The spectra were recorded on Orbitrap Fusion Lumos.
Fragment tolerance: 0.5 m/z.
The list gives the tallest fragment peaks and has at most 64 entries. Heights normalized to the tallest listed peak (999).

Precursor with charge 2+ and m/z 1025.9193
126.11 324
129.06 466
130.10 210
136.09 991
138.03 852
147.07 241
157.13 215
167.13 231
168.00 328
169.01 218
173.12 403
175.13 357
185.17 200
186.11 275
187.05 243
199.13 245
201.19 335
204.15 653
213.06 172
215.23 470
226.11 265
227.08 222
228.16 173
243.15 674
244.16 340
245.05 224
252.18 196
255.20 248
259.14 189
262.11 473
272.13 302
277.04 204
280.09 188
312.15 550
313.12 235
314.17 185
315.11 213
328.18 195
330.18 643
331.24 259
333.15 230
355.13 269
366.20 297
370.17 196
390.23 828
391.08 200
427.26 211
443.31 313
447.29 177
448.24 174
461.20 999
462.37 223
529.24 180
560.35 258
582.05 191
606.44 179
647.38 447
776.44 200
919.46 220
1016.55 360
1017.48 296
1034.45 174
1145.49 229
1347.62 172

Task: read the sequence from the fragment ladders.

Precursor m/z = 1025.9193, charge = 2+, neutral mass = 2049.824 Da.

Starting from water plus a proton (19.018), the y series reads from the C-terminus:
y1 147.07: +128.05 = K/Q
y2 262.11: +115.04 = D
y3 333.15: +71.04 = A
y4 390.23: +57.08 = G
y5 461.20: +70.97 = A
y6 560.35: +99.15 = V
y7 647.38: +87.03 = S
y8 776.44: +129.06 = E
y10 1034.45: +258.01 = a gap consistent with E + E
Intact peptide (MH+) less the final y ion: 1016.38 = a gap that this step does not resolve

From a start of one proton (1.007), the b ions read from the N-terminal end:
b2 243.15: +242.14 = maybe E + L/I, or K/Q + N; order not shown
b3 330.18: +87.03 = S
b4 443.31: +113.13 = L/I
b5 606.44: +163.13 = Y

Across the two ladders, b 606.44 to the complement of y 1034.45: 410.95 = a gap that this step does not resolve

Putting the steps together: <gap 242.14>SLY<gap 410.95><gap 258.01>ESVAGAD(K/Q). This is not a full sequence. L stands for leucine or isoleucine, which have the same mass.

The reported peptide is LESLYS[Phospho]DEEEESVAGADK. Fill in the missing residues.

242.14 Da is LE, whose residues add up to 242.127.
410.95 Da is S[Phospho]DE, whose residues add up to 411.068.
258.01 Da is EE, whose residues add up to 258.085.
The whole peptide comes to 2049.830 Da, against 2049.824 measured.

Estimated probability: 98%
Matched peaks:
  147.07 y1
  262.11 y2
  333.15 y3
  390.23 y4
  461.20 y5
  560.35 y6
  647.38 y7
  776.44 y8
  1034.45 y10
  243.15 b2
  330.18 b3
  443.31 b4
  606.44 b5
  129.06 y1-H2O
  315.11 y3-H2O
  1145.49 y11-H2O
  1347.62 y13-H3PO4
  226.11 b2-NH3
  312.15 b3-H2O
  919.46 b8-H3PO4
  215.23 a2
  136.09 imm Y
  391.08 y4 M+1
  462.37 y5 M+1